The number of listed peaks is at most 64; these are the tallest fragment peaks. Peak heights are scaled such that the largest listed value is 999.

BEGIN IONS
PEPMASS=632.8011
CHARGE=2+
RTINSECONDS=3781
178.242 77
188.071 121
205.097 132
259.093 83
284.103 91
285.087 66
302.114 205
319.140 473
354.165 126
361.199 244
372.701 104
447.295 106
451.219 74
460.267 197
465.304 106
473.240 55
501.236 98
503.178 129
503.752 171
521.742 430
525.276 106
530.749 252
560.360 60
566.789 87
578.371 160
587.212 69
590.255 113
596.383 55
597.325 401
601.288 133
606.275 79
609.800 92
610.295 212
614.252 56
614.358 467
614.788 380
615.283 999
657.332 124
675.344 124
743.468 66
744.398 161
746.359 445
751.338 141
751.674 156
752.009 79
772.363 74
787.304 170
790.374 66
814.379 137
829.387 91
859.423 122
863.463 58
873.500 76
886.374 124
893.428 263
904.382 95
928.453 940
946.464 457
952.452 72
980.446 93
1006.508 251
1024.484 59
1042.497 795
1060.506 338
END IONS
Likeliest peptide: EELFRDGVNW (confidence 99%)
PTMs: none
Molecular formula: C57H81N15O18
Mass error: -0.6 ppm
Intensity explained: 42%
Bond coverage: 7 of 9
Source protein: Apoptosis regulator Bcl-2 (BCL2, P10415)
Position in protein: 135-144
Protein's organism: Homo sapiens
Order not shown by the fragments: G7-V8
Identified fragments:
- 205.097: y1
- 259.093: b2
- 302.114: y2-NH3
- 319.140: y2
- 354.165: b3-H2O
- 501.236: b4-H2O
- 590.255: y5
- 657.332: b5-H2O
- 675.344: b5
- 746.359: y6
- 772.363: b6-H2O
- 790.374: b6
- 829.387: b7-H2O
- 893.428: y7
- 928.453: b8-H2O
- 946.464: b8
- 1006.508: y8
- 1042.497: b9-H2O
- 1060.506: b9
Likely co-fragmented peptide: EEFDFHVRW (2+, m/z 632.79): y2 361.199, y3 460.267, y4 597.325, y5 744.398, y6 859.423, b7 904.382

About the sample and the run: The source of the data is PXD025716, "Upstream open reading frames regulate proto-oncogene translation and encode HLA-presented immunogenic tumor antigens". Source species: Homo sapiens. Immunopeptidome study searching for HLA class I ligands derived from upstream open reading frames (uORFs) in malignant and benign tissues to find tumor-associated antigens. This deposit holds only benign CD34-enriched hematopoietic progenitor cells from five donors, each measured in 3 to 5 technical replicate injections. A protease was not used on the sample before the peptides were measured. Method used for fragmentation: CID.